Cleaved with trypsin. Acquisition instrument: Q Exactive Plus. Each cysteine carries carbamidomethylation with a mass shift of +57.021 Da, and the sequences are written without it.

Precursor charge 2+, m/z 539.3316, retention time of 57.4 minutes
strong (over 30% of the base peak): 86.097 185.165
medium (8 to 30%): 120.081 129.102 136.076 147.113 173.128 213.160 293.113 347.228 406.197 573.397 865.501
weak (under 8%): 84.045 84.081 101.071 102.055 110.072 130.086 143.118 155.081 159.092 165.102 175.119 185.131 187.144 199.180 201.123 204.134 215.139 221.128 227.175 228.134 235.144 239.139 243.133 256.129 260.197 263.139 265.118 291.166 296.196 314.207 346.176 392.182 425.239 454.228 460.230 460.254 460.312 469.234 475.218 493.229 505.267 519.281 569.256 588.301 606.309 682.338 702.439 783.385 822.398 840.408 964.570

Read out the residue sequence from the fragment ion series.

The neutral mass of the precursor (m/z 539.3316, 2+) is 1076.649 Da.

Reading the y ions from the C-terminus, with water plus a proton (19.018) as the start:
y1 147.113: +128.095 = K
y2 260.197: +113.084 = L/I
y3 347.228: +87.031 = S
y4 460.312: +113.084 = L/I
y5 573.397: +113.085 = L/I
y6 702.439: +129.042 = E
y7 865.501: +163.062 = Y
y8 964.570: +99.069 = V
From the final y ion to the full peptide (MH+): 113.09 = L/I

Take a proton (1.007) as the start and read the b series from the N-terminus:
b2 213.160: +212.153 = a gap that may be L/I + V (this step gives no order)
b4 505.267: +292.107 = a gap that may be E + Y (this step gives no order)

The matched sequence, IVYELLSIK, has a theoretical mass of 1076.648 Da. The masses do not tell L from I, so that choice is not read from the ladders.

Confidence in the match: 99%
Fragment assignments:
| m/z | ion |
|---|---|
| 84.05 | imm E-H2O |
| 84.08 | imm K-NH3 |
| 86.10 | imm L/I |
| 102.06 | imm E |
| 129.10 | y1-H2O |
| 130.09 | y1-NH3 |
| 136.08 | imm Y |
| 147.11 | y1 |
| 173.13 | int. LS-CO |
| 185.17 | a2 |
| 199.18 | int. LL-CO |
| 201.12 | int. LS |
| 213.16 | b2 |
| 215.14 | int. EL-CO |
| 227.18 | int. LL |
| 235.14 | int. VY-CO |
| 243.13 | int. EL |
| 260.20 | y2 |
| 263.14 | int. VY |
| 265.12 | int. YE-CO |
| 293.11 | int. YE |
| 296.20 | int. LLS-H2O |
| 314.21 | int. LLS |
| 347.23 | y3 |
| 392.18 | int. VYE |
| 406.20 | int. YEL |
| 460.31 | y4 |
| 505.27 | b4 |
| 519.28 | int. YELL |
| 573.40 | y5 |
| 702.44 | y6 |
| 865.50 | y7 |
| 964.57 | y8 |